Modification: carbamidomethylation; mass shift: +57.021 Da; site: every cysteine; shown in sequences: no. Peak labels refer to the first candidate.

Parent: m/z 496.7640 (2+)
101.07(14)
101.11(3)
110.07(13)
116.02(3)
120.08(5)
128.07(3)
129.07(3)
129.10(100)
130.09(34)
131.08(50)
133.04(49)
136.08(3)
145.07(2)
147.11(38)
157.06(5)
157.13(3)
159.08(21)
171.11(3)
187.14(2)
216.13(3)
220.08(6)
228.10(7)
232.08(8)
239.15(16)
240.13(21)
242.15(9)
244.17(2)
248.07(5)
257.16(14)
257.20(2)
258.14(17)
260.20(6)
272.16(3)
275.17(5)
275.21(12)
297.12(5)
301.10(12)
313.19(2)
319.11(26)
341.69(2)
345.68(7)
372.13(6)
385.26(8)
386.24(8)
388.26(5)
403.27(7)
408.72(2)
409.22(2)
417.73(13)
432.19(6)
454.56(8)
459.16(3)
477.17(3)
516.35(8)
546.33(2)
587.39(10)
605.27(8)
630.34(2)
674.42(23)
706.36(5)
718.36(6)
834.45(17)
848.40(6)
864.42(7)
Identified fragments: none made
Sequences that fit: not identified

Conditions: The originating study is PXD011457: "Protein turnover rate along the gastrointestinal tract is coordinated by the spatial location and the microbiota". The sample was obtained from Mus musculus. Experimental condition: fraction: SAX fraction pH 11. Protease used: trypsin. Tandem mass spectra were obtained by HCD.